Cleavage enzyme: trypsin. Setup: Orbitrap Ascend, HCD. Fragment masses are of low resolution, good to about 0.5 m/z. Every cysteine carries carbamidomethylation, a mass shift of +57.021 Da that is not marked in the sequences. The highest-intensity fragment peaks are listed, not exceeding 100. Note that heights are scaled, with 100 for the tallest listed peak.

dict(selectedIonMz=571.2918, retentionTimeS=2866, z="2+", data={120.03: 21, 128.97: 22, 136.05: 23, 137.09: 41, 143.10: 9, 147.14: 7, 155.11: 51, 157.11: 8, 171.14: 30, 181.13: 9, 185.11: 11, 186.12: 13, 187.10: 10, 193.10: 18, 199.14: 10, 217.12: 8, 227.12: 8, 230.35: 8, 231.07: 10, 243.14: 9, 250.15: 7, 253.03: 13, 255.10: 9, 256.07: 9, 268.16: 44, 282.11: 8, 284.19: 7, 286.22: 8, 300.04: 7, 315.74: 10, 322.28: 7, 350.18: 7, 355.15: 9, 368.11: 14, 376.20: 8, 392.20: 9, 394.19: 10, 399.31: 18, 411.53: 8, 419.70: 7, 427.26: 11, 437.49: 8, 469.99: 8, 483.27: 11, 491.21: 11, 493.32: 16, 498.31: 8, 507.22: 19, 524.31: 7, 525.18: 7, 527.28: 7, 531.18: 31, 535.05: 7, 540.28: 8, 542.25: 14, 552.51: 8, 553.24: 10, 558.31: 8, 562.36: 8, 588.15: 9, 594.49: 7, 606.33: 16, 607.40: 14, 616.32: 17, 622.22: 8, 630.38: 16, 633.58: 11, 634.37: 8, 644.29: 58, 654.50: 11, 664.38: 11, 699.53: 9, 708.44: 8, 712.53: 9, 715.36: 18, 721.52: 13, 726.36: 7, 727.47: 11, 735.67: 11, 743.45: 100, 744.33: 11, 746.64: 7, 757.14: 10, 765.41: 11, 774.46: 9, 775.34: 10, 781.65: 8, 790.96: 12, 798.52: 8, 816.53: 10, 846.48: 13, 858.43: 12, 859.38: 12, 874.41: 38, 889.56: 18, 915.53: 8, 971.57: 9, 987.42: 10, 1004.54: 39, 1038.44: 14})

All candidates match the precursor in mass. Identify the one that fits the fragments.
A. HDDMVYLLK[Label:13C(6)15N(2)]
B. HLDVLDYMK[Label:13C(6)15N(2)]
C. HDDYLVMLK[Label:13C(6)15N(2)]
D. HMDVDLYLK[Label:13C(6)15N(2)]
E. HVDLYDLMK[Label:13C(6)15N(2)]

C
Count of matched b and y ions: 13 for A, 4 for B, 17 for C, 8 for D and 6 for E.

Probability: 99%
Annotation:
* 155.11 = y1+
* 268.16 = y2+
* 399.31 = y3+
* 498.31 = y4+
* 774.46 = y6+
* 889.56 = y7+
* 1004.54 = y8+
* 253.03 = b2+
* 368.11 = b3+
* 531.18 = b4+
* 644.29 = b5+
* 743.45 = b6+
* 874.41 = b7+
* 987.42 = b8+
* 137.09 = y1-H2O+
* 594.49 = y5-NH3+
* 350.18 = b3-H2O+
* 726.36 = b6-NH3+
* 562.36 = parent-H2O++
* 136.05 = immonium Y
* 744.33 = b6+ isotope